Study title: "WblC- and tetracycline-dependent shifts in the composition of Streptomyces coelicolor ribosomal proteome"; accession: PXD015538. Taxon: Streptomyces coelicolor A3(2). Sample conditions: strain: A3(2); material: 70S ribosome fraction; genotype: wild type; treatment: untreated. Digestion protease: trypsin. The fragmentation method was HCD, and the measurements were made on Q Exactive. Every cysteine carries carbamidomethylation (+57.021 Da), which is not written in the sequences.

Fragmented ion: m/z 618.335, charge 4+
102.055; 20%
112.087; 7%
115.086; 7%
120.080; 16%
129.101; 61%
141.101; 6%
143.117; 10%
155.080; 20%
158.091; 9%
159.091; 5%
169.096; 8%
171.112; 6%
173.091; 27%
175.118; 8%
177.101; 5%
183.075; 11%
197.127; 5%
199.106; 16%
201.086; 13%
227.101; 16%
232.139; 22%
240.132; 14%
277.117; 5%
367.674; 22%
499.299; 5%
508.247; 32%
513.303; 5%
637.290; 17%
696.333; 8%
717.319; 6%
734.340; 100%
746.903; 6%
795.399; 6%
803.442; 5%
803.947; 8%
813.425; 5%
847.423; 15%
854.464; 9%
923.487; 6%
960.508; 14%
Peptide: EAELDRVKGLAAEKLLPEFEGR
Confidence: 90%
Modified residues: none; Chemical formula: C109H180N30O35; Share of listed intensity explained: 73%; Backbone bonds with an ion: 8 of 21; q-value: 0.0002; Species: Streptomyces coelicolor
Fragment annotation: a1 at 102.055; R-17 immonium at 112.087; F immonium at 120.080; int(GL-28) at 143.117; y1-17 at 158.091; int(GL) at 171.112; a2 at 173.091; y1 at 175.118; b2-18 at 183.075; int(PE-28) at 199.106; b2 at 201.086; int(PE) at 227.101; y2 at 232.139; int(EF) at 277.117; y6(2+) at 367.674; y4 at 508.247; y5 at 637.290; b6-18 at 696.333; y6-17 at 717.319; y6 at 734.340; b14-18(2+) at 746.903; b7-18 at 795.399; b15-18(2+) at 803.442; b15-18(2+) iso1 at 803.947; y7 at 847.423; b8-18 at 923.487; y8 at 960.508